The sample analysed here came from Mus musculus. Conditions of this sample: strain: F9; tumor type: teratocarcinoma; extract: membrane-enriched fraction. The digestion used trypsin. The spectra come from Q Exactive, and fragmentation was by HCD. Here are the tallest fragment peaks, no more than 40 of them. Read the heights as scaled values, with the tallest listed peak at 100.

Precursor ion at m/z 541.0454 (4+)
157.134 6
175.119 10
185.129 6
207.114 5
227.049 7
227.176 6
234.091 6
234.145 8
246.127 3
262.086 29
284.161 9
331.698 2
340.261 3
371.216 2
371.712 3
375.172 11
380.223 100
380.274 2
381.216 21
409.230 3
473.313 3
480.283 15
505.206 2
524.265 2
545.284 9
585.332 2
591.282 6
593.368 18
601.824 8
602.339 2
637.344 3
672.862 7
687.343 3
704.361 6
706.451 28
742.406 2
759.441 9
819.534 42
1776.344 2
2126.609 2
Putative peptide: IALENYLAALQSDPPRPHR (0.99)
Modifications: none
Error: +3.9 ppm
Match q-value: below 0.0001
Observed mass: 2160.152 Da
Residues whose order the peaks leave open: I1-A2, L3-Y6, Q11-D13, P15-R16, P17-H18
Peak identities:
y1 175.12
y3 409.23
y5++ 331.70
y6 759.44
y6++ 380.22
y9++ 545.28
y10++ 601.82
y11++ 637.34
y12++ 672.86
b2 185.13
b6 704.36
y6-NH3 742.41
y6-NH3++ 371.71
b5-NH3 524.27
b6-NH3 687.34
a2 157.13